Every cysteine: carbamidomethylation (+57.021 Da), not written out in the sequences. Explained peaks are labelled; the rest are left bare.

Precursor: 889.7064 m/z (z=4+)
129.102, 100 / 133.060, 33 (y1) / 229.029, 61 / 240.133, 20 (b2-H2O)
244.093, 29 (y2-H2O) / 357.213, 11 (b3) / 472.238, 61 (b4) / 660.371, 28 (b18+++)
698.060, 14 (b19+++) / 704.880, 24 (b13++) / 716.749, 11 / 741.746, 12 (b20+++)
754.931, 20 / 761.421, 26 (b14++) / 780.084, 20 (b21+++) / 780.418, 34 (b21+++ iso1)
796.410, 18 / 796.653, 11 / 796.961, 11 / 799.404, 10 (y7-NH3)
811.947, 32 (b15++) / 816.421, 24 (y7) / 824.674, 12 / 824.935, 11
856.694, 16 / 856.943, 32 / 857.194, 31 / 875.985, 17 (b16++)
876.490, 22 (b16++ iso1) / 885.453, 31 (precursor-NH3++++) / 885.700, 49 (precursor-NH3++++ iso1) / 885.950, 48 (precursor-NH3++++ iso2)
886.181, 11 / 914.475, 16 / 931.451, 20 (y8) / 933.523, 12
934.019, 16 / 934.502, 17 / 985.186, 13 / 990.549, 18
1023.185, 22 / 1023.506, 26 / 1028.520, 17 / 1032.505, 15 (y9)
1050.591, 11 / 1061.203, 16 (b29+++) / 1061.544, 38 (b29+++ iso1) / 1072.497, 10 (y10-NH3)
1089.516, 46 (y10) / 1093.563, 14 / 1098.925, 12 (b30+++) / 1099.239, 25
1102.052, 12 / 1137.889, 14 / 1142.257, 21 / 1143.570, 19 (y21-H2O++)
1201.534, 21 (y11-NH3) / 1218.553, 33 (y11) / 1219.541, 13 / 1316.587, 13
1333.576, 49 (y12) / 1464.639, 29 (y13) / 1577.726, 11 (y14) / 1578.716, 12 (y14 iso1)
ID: KEVDPQGQRTIGVITKLDLMDEGTDARDVLEN
Confidence: firm
Could also be: -
PTMs: none
Mass error: +2.2 ppm
Intensity explained: 58%
Cleavages seen: 17 of 31
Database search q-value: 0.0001
Protein's organism: Homo sapiens
Order not shown by the fragments: K1-V3, P5-V13, L17-D18, A26-V29

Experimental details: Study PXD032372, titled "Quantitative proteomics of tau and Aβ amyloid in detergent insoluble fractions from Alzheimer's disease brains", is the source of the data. The biological material was derived from Homo sapiens. Recorded for this sample: material: frontal cortex; clinical group: Alzheimer's disease. Digestion enzyme: Lys-N. Instrument = Orbitrap Eclipse; fragmentation = HCD.